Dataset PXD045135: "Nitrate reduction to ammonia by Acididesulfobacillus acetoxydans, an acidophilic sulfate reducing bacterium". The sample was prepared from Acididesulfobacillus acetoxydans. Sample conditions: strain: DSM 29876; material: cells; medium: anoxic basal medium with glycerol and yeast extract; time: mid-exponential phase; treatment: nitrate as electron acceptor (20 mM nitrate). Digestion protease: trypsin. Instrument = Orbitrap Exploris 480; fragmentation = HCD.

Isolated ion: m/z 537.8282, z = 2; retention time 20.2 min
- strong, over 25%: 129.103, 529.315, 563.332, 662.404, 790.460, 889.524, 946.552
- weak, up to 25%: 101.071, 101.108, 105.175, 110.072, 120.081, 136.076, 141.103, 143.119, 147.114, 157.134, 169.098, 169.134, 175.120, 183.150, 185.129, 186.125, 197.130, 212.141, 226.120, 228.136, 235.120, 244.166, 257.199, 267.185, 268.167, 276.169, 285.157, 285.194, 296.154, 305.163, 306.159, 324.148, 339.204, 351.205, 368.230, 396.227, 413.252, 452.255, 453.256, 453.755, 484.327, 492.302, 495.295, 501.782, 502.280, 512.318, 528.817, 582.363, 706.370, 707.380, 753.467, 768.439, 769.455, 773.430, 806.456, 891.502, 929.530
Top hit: KGVQVAGLFR
Certainty: confident
Share of listed intensity explained: 63% | Cleavages seen: 8 of 9 | Protein match: P-type Ca(2+) transporter (DEACI_0138, A0A8S0W547) | Organism: Acididesulfobacillus acetoxydans
Ion assignments:
175.120 y1+
492.302 y4+
563.332 y5+
662.404 y6+
790.460 y7+
889.524 y8+
946.552 y9+
186.125 b2+
285.194 b3+
413.252 b4+
512.318 b5+
753.467 b8+
305.163 y2-NH3+
773.430 y7-NH3+
929.530 y9-NH3+
169.098 b2-NH3+
267.185 b3-H2O+
268.167 b3-NH3+
396.227 b4-NH3+
495.295 b5-NH3+
368.230 b8-H2O++
101.108 a1+
257.199 a3+
484.327 a5+
528.817 precursor-H2O++
529.315 precursor-NH3++
228.136 VQ internal
285.157 GVQ internal
101.071 imm(Q)
120.081 imm(F)